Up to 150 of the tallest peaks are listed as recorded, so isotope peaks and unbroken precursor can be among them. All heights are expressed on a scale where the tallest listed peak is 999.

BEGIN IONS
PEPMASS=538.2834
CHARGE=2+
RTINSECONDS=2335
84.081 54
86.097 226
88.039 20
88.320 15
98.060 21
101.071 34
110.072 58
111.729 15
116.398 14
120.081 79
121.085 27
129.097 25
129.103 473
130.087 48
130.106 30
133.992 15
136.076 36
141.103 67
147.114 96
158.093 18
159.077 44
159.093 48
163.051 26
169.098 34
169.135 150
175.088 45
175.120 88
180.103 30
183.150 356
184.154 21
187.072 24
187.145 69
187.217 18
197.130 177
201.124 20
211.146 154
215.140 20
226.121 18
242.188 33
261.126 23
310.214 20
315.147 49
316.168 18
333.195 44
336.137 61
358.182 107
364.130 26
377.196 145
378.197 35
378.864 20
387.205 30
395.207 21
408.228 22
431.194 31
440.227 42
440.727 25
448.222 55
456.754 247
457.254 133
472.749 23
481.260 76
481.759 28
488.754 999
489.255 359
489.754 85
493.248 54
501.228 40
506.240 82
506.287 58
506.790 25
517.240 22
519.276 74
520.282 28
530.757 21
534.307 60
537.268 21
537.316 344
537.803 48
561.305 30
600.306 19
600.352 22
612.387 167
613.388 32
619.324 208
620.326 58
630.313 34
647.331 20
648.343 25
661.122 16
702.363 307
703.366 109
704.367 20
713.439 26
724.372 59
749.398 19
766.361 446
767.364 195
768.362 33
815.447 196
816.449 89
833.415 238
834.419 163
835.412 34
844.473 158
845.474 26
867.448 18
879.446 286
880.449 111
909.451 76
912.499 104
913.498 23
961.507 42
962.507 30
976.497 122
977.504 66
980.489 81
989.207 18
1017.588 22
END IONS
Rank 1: VPIM[Oxidation]LEW[Oxidation]R
Confidence in the match: fairly high, 90%
Other possibilities: none in contention
Modified residues: oxidation on M4 and oxidation on W7
Elemental formula: C49H78N12O13S
Backbone bonds with an ion: 7 of 7
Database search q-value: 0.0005
Stretches of unproven order: none
Fragment ions: 175.120: y1, 377.196: y2, 506.240: y3, 619.324: y4, 766.361: y5, 879.446: y6, 440.227: y6^2+, 976.497: y7, 488.754: y7^2+, 197.130: b2, 310.214: b3, 158.093: y1-NH3, 702.363: y5-CH4SO, 815.447: y6-CH4SO, 408.228: y6-CH4SO^2+, 912.499: y7-CH4SO, 456.754: y7-CH4SO^2+, 169.135: a2, 506.287: precursor-CH4SO^2+, 358.182: int(PIM[Oxidation]), 86.097: L/I immonium, 159.093: W immonium, 378.197: y2 isotope, 440.727: y6^2+ isotope, 457.254: y7-CH4SO^2+ isotope, 489.255: y7^2+ isotope, 489.754: y7^2+ 2nd isotope, 506.790: precursor-CH4SO^2+ isotope, 620.326: y4 isotope, 703.366: y5-CH4SO isotope, 704.367: y5-CH4SO 2nd isotope, 767.364: y5 isotope, 768.362: y5 2nd isotope, 816.449: y6-CH4SO isotope, 880.449: y6 isotope, 913.498: y7-CH4SO isotope, 977.504: y7 isotope

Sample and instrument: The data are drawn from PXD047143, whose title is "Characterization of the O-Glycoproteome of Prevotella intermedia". The biological material was derived from Prevotella intermedia ATCC 25611 = DSM 20706. Recorded for this sample: strain: ATCC 25611. Protease used: trypsin. The mass spectrometer used for acquisition was Orbitrap Fusion Lumos.